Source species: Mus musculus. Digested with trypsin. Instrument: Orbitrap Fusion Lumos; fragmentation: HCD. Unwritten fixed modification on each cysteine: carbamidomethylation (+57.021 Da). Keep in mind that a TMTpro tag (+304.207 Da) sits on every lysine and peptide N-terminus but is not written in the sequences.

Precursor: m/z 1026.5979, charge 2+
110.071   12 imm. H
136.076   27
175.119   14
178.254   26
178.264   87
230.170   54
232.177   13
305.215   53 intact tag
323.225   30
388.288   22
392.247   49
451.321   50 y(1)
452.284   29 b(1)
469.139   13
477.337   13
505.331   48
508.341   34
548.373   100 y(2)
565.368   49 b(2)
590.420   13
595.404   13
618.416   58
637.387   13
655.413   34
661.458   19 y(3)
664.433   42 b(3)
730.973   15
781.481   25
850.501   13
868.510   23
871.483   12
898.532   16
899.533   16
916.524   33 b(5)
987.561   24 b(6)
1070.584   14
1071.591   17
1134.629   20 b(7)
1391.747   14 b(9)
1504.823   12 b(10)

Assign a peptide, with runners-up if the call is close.
FLVHDAFWALPK 0.99

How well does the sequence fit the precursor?
The m/z calculates to 1026.6000, so the error is -2.0 ppm.

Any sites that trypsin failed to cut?
None were missed.

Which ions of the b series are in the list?
b1, b2, b3, b5, b6, b7, b9 and b10.

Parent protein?
Basement membrane-specific heparan sulfate proteoglycan core protein (Hspg2, Q05793), residues 589 to 600.